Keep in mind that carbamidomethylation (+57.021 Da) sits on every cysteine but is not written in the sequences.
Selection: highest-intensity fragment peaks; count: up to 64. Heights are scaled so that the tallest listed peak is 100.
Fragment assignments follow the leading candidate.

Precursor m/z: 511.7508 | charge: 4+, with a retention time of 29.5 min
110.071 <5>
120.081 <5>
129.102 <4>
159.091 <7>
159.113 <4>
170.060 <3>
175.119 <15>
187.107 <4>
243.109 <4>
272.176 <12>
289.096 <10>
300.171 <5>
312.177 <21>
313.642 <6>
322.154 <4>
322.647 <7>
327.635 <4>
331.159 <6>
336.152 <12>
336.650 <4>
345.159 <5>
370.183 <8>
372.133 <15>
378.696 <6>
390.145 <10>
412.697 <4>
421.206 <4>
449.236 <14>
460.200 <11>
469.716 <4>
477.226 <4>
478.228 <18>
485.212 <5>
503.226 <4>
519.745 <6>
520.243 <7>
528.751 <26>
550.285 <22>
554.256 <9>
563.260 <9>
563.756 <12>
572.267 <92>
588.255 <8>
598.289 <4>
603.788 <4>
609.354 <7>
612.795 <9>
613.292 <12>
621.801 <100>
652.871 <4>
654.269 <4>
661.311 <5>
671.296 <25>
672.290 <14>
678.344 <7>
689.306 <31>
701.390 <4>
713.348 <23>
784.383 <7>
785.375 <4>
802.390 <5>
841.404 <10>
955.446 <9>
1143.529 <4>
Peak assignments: y1 at 175.119, y2 at 312.177, y3 at 449.236, y4 at 550.285, y5 at 713.348, y6 at 841.404, y6++ at 421.206, y7 at 955.446, y7++ at 478.228, y8++ at 528.751, y9 at 1143.529, y9++ at 572.267, y10++ at 621.801, y11++ at 678.344, b2 at 300.171, b3 at 460.200, b4 at 588.255, b5 at 689.306, b6 at 802.390, y6-NH3++ at 412.697, y7-NH3++ at 469.716, y8-H2O++ at 519.745, y8-NH3++ at 520.243, y9-H2O++ at 563.260, y9-NH3++ at 563.756, y10-H2O++ at 612.795, y10-NH3++ at 613.292, b5-H2O at 671.296, b6-H2O at 784.383, a2 at 272.176, a5 at 661.311, int(VS-CO) at 159.113, int(VS) at 187.107, int(NQ) at 243.109, int(CQ) at 289.096, int(CQT-H2O) at 372.133, int(CQT) at 390.145, int(ICQT) at 503.226, imm(H) at 110.071, imm(W) at 159.091, b5-H2O M+1 at 672.290, b6-H2O M+1 at 785.375
Assignment: WICQTIVSTNQYTHHR (confidence 0.99)
Mods: only the fixed ones
Mass error: -0.2 ppm
Backbone bonds with an ion: 14 of 15
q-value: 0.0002
Stretches of unproven order: W1-I2

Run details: Recorded for this sample: run type: standard; material: synthetic tryptic peptide pool. These are HCD spectra acquired on Orbitrap Fusion ETD. Source: synthetic peptides.